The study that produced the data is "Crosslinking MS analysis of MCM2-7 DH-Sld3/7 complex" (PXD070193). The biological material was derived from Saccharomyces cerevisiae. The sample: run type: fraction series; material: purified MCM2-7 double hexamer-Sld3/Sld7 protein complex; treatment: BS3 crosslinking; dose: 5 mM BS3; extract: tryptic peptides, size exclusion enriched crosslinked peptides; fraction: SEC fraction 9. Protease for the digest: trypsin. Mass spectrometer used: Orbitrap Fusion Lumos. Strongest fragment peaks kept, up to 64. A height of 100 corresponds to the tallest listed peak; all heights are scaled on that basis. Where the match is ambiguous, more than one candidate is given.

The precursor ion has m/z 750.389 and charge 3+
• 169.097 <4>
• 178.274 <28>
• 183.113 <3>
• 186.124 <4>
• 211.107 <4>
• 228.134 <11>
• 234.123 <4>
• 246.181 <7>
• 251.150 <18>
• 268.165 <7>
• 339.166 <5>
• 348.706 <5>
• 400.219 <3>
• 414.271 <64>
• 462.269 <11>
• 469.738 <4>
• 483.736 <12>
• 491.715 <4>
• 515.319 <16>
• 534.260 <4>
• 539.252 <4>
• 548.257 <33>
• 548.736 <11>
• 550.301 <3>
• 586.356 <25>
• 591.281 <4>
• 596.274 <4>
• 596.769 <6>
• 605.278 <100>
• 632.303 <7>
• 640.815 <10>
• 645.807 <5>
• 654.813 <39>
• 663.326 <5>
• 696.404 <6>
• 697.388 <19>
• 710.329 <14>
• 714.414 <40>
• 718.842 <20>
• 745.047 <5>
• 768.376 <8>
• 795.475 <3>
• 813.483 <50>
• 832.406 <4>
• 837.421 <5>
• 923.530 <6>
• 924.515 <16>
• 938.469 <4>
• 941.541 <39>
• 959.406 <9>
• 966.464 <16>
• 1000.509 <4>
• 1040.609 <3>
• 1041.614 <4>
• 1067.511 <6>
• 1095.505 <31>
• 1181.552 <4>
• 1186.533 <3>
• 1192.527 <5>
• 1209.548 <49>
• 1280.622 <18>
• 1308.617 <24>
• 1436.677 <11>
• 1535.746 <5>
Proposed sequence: LHERVDSEENVQVQATPAVK
Chance of being right: 99%
Elemental formula: C95H157N29O34
Theoretical neutral mass: 2248.1448 Da
Matched intensity: 87%
Source protein: DNA replication regulator SLD3 (SLD3, P53135)
Order not shown by the fragments: L1-H2, E3-S7, P17-A18, V19-K20
Explained peaks:
internal PA	169.097
internal VQ	228.134
y2	246.181
b2	251.150
internal PAV	268.165
y7-H2O++	348.706
internal VQAT	400.219
y4	414.271
y9-H2O++	462.269
b8++	483.736
y5	515.319
b9-H2O++	539.252
b9++	548.257
y6	586.356
b10-H2O++	596.274
b10-NH3++	596.769
b10++	605.278
b11-H2O++	645.807
b11++	654.813
y7-H2O	696.404
y7-NH3	697.388
b12-NH3++	710.329
y7	714.414
b12++	718.842
b13++	768.376
y8-H2O	795.475
y8	813.483
b14++	832.406
b7	837.421
y9-H2O	923.530
y9-NH3	924.515
a8	938.469
y9	941.541
b8	966.464
y10	1040.609
y10 isotope	1041.614
a9	1067.511
b9	1095.505
a10	1181.552
b10-NH3	1192.527
b10	1209.548
a11	1280.622
b11	1308.617
b12	1436.677
b13	1535.746